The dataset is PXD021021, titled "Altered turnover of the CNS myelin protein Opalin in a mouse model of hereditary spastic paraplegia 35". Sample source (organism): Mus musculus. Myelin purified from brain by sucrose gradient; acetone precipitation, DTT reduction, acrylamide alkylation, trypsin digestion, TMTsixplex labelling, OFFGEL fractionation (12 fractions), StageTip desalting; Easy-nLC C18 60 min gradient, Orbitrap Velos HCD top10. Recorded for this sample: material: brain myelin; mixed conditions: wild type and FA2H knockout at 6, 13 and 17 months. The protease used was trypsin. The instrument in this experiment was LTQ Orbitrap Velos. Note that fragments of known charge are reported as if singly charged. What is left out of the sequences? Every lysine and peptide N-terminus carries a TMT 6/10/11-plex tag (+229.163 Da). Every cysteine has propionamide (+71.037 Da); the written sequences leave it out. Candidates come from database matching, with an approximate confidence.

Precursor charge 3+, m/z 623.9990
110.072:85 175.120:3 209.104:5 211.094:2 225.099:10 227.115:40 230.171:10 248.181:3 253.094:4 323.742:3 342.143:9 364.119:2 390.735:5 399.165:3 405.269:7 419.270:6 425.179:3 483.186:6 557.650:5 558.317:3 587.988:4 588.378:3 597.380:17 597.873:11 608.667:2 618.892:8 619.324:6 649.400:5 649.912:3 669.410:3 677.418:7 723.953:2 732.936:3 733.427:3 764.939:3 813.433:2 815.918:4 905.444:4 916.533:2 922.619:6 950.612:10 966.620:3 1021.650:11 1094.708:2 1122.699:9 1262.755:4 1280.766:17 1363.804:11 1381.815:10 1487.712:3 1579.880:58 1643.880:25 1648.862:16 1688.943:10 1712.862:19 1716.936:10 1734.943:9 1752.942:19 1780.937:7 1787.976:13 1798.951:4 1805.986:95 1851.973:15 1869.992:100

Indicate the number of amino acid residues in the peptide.
Residue count: 13.

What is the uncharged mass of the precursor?
Applying (m/z − 1.00728) × 3 yields 1868.975 Da.

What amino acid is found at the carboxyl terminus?
The residue is alanine (A).

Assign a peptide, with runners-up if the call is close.
SKYLATASTM(ox)DHA
ID confidence: 0.99
Other possibilities: n/a

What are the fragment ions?
imm. H at 110.072, y2-H2O at 209.104, y2 at 227.115, tag ion at 230.171, y3 at 342.143, int(TM(ox)D) at 364.119, b3 2+ at 419.270, y8 2+ at 425.179, b11-H2O 2+ at 813.433, a4 at 922.619, b4 at 950.612, b5 at 1021.650, a6 at 1094.708, b6 at 1122.699, b8-H2O at 1262.755, b8 at 1280.766, b9-H2O at 1363.804, b9 at 1381.815, b11-CH4SO at 1579.880, b11 at 1643.880, b12-CH4SO at 1716.936, a12 at 1752.942, b12 at 1780.937, prec at 1869.992

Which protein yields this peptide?
Myelin basic protein (Mbp, P04370), residues 144 to 156.

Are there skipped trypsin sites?
1, located after K2.

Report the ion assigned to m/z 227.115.
Identity of m/z 227.115: y2 - the last 2 residues (HA), charge 1+.